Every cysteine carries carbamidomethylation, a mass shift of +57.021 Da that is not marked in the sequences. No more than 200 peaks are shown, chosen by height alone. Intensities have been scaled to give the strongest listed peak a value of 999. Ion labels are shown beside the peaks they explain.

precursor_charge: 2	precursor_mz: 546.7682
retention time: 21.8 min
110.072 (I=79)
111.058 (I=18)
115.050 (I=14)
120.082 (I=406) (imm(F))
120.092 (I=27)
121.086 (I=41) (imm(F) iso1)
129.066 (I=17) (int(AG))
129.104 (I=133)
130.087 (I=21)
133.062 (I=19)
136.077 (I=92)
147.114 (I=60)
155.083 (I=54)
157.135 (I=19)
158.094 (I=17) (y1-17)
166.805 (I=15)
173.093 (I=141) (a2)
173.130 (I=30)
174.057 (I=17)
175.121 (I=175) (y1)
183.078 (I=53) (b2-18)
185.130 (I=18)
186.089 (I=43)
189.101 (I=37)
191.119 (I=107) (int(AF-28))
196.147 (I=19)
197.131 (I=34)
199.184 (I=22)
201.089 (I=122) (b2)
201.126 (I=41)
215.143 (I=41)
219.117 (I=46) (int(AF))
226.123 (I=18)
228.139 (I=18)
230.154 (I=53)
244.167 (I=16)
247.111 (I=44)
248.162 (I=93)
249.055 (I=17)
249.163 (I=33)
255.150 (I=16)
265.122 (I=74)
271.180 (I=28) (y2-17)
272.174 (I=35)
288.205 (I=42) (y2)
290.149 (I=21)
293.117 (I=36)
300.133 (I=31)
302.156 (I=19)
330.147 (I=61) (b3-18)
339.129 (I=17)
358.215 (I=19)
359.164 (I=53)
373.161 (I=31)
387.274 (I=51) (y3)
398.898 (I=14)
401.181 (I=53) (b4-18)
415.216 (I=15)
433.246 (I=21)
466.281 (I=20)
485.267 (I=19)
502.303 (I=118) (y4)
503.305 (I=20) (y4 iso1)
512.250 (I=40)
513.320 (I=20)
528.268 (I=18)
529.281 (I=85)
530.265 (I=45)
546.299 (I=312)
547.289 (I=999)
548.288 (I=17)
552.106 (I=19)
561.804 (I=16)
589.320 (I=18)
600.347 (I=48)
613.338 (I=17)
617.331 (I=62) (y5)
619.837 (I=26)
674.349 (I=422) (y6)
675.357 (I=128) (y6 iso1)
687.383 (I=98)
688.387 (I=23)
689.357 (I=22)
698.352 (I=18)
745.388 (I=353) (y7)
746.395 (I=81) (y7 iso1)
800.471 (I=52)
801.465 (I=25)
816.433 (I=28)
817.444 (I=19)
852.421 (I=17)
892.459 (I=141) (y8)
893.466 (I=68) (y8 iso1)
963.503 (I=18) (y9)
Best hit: EAFAGDDVIR, probability 0.99
Mods: none; Intensity explained: 44%; Backbone bonds with an ion: 9 of 9; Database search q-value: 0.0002; Observed mass: 1091.522 Da; Order taken from the database: none

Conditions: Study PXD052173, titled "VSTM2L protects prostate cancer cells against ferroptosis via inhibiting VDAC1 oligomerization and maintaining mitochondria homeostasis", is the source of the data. The sample under study is from Homo sapiens. Sample conditions: strain: LNCaP; material: cells; health: prostate cancer; genotype: overexpression of Flag-VDAC1; treatment: anti-Flag pull-down of VDAC1; extract: anti-Flag immunoprecipitate, gel bands. The proteins underwent trypsin digestion. The spectra come from Q Exactive HF, and fragmentation was by HCD.